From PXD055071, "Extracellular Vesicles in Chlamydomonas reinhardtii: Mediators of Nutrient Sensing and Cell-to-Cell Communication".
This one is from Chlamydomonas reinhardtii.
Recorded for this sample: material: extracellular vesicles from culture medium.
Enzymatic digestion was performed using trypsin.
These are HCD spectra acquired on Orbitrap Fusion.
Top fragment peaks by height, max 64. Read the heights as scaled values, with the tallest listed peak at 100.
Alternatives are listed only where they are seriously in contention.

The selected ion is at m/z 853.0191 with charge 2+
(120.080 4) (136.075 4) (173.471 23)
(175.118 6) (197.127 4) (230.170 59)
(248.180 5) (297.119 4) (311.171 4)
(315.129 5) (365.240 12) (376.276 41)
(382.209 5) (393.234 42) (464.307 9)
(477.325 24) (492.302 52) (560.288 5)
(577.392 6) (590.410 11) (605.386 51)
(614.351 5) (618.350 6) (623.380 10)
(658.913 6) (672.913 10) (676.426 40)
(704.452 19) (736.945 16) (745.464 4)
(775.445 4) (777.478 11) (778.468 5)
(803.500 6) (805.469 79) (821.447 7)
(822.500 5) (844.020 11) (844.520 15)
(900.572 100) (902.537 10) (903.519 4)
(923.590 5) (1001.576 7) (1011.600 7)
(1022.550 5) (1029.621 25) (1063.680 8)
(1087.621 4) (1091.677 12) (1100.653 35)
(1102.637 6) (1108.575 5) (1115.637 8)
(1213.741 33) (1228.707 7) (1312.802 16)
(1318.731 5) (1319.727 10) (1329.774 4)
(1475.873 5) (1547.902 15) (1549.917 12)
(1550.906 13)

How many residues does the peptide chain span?
11 residues long.

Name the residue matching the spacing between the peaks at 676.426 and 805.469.
That is a gap of 129.043, so it matches glutamate (E) (residue mass 129.043).

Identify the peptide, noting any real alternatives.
{"[TMT6plex]-YVLAEPVNLTK[TMT6plex]": "firm, 99%"}

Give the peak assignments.
mz,ion
900.572,y6
805.469,b5
230.170,intact tag
492.302,b2
605.386,b3
393.234,b1
376.276,y1
676.426,b4
1100.653,y8
1213.741,y9
1029.621,y7
477.325,y2
704.452,y4
1312.802,y10
844.520,parent-H2O++ iso1
365.240,a1
844.020,parent-H2O++
590.410,y3
464.307,a2
1115.637,b8
1228.707,b9
1011.600,y7-H2O
577.392,a3
311.171,internal-PVN
197.127,internal-PV
1329.774,b10
136.075,Y immonium